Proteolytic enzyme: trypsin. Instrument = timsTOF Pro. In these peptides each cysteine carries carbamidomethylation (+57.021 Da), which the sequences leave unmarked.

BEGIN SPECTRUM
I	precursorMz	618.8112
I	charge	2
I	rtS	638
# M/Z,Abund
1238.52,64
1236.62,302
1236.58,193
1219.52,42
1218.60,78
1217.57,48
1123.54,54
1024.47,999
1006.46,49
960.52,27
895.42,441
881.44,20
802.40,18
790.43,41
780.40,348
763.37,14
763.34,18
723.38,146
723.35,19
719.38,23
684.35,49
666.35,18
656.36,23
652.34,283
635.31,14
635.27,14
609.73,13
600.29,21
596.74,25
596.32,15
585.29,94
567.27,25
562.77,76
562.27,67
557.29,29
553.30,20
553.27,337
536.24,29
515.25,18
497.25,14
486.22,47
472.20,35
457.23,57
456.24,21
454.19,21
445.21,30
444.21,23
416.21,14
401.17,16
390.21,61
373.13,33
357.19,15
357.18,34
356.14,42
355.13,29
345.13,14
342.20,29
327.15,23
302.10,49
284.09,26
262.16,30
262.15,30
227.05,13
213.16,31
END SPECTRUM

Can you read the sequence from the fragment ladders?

The 2+ precursor at m/z 618.8112 corresponds to a neutral mass of 1235.608 Da.

y ions, from the C-terminus, starting at water plus a proton (19.018):
y2 262.15: +243.13 = possibly D + K, or R + S (order not shown)
y3 390.21: +128.06 = Q
y4 553.27: +163.06 = Y
y5 652.34: +99.07 = V
y6 723.38: +71.04 = A
y7 780.40: +57.02 = G
y8 895.42: +115.02 = D
y9 1024.47: +129.05 = E
y10 1123.54: +99.07 = V
End of the y ladder to MH+: 113.08 = L/I

b series (read from the N-terminus; start 1.007, a proton):
b2 213.16: +212.15 = possibly L/I + V (order not shown)
b3 342.20: +129.04 = E
b4 457.23: +115.03 = D
b(n) 585.29: +128.06 = possibly Q, or A + G (order not shown)
b(n) 684.35: +99.06 = V

What the steps support is LVEDGAVYQ{243.13}; they leave the rest open. Any L could be I.

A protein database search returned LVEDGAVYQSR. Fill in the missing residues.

Gap 243.13 -> SR (243.133)
The whole peptide comes to 1235.615 Da, against 1235.608 measured.

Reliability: confident, 99%
Explained peaks: b2 (213.16) | y2 (262.15) | b3 (342.20) | internal-EDGA (373.13) | y3 (390.21) | internal-VEDG (401.17) | b4 (457.23) | y4 (553.27) | a6 (557.29) | y10++ (562.27) | y10++ 13C (562.77) | b6-H2O (567.27) | b6 (585.29) | y5-NH3 (635.31) | y5 (652.34) | a7 (656.36) | b7-H2O (666.35) | b7 (684.35) | y6 (723.38) | y7-NH3 (763.37) | y7 (780.40) | y8 (895.42) | y9-H2O (1006.46) | y9 (1024.47) | y10 (1123.54) | parent (1236.62)